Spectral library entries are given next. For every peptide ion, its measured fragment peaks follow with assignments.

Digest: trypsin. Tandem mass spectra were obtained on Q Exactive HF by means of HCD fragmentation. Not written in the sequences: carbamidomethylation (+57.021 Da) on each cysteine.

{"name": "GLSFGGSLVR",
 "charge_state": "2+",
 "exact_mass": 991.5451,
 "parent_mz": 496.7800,
 "masses": [120.0806,120.0905,127.1503,129.1017,130.0640,143.1028,143.1179,143.1322,155.1698,159.0917,160.0762,162.0925,170.0600,171.1126,173.1285,175.1186,189.1023,207.1129,228.6203,235.1083,240.1349,258.1451,262.1529,359.2060,387.2708,531.3265,536.3258,588.3482,735.4172,822.4497],
 "heights": [35,2,2,4,3,2,100,4,2,9,2,2,2,31,2,12,3,35,4,3,7,8,3,3,2,9,2,34,11,19],
 "ann": ["immonium F","","","","","","a2","","","","","","","b2","","y1","","int. SF-CO","","int. SF","b3-H2O","b3","","y7-H2O^2+","y3","y5","","y6","y7","y8"]}
Posterior probability: 99%

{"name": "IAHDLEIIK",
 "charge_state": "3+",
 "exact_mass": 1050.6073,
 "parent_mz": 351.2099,
 "masses": [120.0807,129.0664,129.1022,129.1146,130.0502,130.0862,136.0756,136.0873,143.1182,147.1127,157.1336,166.0611,171.1131,173.1293,175.1190,177.1029,181.1080,185.1293,185.1646,186.1244,192.0766,197.1288,199.1807,201.1235,204.1342,209.1033,213.1608,215.1397,218.1493,221.1296,227.1746,228.6301,229.1191,242.1866,243.1333,253.0941,260.1971,271.1778,278.1545,288.2039,322.1882,324.1291,358.1603,373.2811,401.2876,404.2513,409.2191,437.2143,452.2699,471.2434,488.2991,490.2423,495.2205,502.3286,516.3173,517.3279,550.3017,566.2584,587.3560,603.3413,615.4058,679.3336,680.3454,730.4313],
 "heights": [27,2,62,3,3,61,9,6,5,100,25,8,4,7,16,3,15,8,24,6,13,4,13,9,29,34,4,6,3,5,3,3,7,3,7,9,25,4,3,6,5,10,8,7,6,3,3,11,4,4,2,3,5,3,8,4,3,8,19,3,3,7,4,7],
 "ann": ["","","y1-H2O","","","y1-NH3","","","","y1","a2","","","","","","","b2","","","","","","","","","","","","","","","","y2-H2O","","","y2","","","","b3","int. AHD","int. DLE","y3","","","a4","b4","","int. DLEI","","","int. HDLE","y4","","","b5","","","","y5","b6","","y6"]}
Posterior probability: 99%

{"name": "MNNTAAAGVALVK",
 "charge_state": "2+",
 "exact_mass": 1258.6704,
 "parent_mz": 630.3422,
 "masses": [120.0807,129.1021,130.0862,136.0754,143.0808,145.0976,147.1128,157.1336,170.0932,171.0768,173.1293,175.1190,181.0615,185.1285,185.1656,188.1033,198.0874,201.0692,201.1220,212.0671,216.0973,218.0955,228.1357,228.6257,229.0652,229.0945,246.0909,246.1812,271.1782,272.1743,284.1979,287.1372,295.1054,299.1719,312.1298,330.1407,341.2209,342.2173,343.1088,359.2651,360.1333,370.2082,399.1310,412.2517,426.1450,430.3028,441.2448,443.1702,444.1602,461.1837,469.1981,470.1793,483.2921,511.3253,554.3300,582.3677,586.3931,657.4300,728.4667,799.5048,900.5532,901.5679,997.5814,1014.5906],
 "heights": [17,57,32,29,9,6,61,14,8,7,6,24,6,14,9,13,12,39,10,12,25,12,20,7,34,28,100,37,8,11,8,7,7,20,15,8,9,7,11,24,21,19,9,13,14,39,12,14,9,8,6,7,17,9,12,7,39,44,73,63,23,11,7,16],
 "ann": ["","y1-H2O","y1-NH3","","int. AA","","y1","int. AL-CO","","","","","","int. AL","","int. NT-CO","int. NT-H2O","","","","int. NT","a2","int. AGV","","b2-NH3","int. NN","b2","y2","","","int. VAL","int. NTA","","int. AAGV","int. NNT-H2O","int. NNT","int. GVAL","","b3-NH3","y3","b3","","","","","y4","","b4-H2O","","b4","","","","","","","y6","y7","y8","y9","y10","","","y11"]}
Posterior probability: 99%